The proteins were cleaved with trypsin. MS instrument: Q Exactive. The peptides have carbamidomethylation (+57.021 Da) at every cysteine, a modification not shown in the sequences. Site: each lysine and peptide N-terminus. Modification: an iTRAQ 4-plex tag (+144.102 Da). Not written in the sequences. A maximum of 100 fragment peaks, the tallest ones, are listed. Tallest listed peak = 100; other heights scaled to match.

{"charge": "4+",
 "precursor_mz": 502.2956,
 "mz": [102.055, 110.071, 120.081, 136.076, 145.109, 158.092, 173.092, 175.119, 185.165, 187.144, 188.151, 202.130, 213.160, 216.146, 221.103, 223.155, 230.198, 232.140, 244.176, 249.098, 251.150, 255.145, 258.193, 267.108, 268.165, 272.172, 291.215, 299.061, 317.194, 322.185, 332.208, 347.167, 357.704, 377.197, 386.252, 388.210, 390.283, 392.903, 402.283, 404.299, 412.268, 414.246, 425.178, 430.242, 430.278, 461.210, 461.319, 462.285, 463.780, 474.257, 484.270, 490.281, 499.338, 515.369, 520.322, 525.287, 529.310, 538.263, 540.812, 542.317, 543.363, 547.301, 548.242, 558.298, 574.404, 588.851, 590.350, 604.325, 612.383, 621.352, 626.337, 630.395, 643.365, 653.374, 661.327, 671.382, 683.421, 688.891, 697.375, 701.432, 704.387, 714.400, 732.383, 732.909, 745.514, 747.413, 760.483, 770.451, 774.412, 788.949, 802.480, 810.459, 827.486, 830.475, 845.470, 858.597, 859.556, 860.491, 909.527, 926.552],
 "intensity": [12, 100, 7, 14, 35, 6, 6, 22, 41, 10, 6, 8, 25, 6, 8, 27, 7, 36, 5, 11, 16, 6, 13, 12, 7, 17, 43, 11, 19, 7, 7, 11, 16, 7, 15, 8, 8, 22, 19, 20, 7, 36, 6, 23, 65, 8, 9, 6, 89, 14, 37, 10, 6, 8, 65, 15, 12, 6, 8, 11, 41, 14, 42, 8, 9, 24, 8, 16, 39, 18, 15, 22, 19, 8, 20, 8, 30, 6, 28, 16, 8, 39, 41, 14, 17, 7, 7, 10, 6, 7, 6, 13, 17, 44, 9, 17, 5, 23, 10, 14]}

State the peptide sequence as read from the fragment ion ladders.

In neutral form, the 4+ precursor at m/z 502.2956 has a mass of 2005.153 Da.

We read the y series from the C-terminus, starting from water plus a proton (19.018):
y1 175.119: +156.101 = R
y2 272.172: +97.053 = P
y 542.317: +270.145 = maybe N + R; order not shown
y 643.365: +101.048 = T
y 714.400: +71.035 = A
y 827.486: +113.086 = L/I
y 926.552: +99.066 = V
Gap between the last y ion and the whole peptide (MH+): 1079.61 = an open gap

Reading the b ions from the N-terminus, with a proton (1.007) as the start:
b1 216.146: +215.139 = A with the terminal +144.10
b2 317.194: +101.048 = T
b3 430.278: +113.084 = L/I
b4 543.363: +113.085 = L/I
b5 630.395: +87.032 = S
b6 701.432: +71.037 = A
b7 830.475: +129.043 = E

The complement of y 926.552 lies 250.14 from b 830.475: maybe H + L/I; order not shown

These steps get as far as ATLLSAE[250.14]VLAT[270.145]PR, leaving the gaps open. Any L could be I.

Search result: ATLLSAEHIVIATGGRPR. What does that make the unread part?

- HI: calculated 250.143, observed 250.14
- GGR: calculated 270.144, observed 270.145
Calculated mass 2005.155 Da; observed 2005.153 Da.

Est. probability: 99%
Ions assigned:
m/z 102.06: Imm-E
m/z 110.07: Imm-H
m/z 145.11: whole tag
m/z 158.09: y1-NH3
m/z 173.09: AT internal
m/z 175.12: y1
m/z 185.17: IV-CO internal
m/z 188.15: a1
m/z 213.16: IV internal
m/z 216.15: b1
m/z 223.16: HI-CO internal
m/z 249.10: EH-H2O internal
m/z 251.15: HI internal
m/z 255.15: y2-NH3
m/z 267.11: EH internal
m/z 272.17: y2
m/z 317.19: b2
m/z 322.19: y6^2
m/z 357.70: y7^2
m/z 392.90: y11^3
m/z 402.28: a3
m/z 412.27: b3-H2O
m/z 414.25: y8^2
m/z 425.18: SAEH internal
m/z 430.28: b3
m/z 463.78: y9^2
m/z 484.27: b8^2
m/z 515.37: a4
m/z 520.32: y10^2
m/z 525.29: y5-NH3
m/z 540.81: b9^2
m/z 542.32: y5
m/z 543.36: b4
m/z 588.85: y11^2
m/z 590.35: b10^2
m/z 612.38: b5-H2O
m/z 626.34: y6-NH3
m/z 630.40: b5
m/z 643.37: y6
m/z 653.37: y12^2
m/z 683.42: b6-H2O
m/z 688.89: y13^2
m/z 697.38: y7-NH3
m/z 701.43: b6
m/z 714.40: y7
m/z 788.95: y15^2
m/z 802.48: a7
m/z 810.46: y8-NH3
m/z 827.49: y8
m/z 830.48: b7
m/z 909.53: y9-NH3
m/z 926.55: y9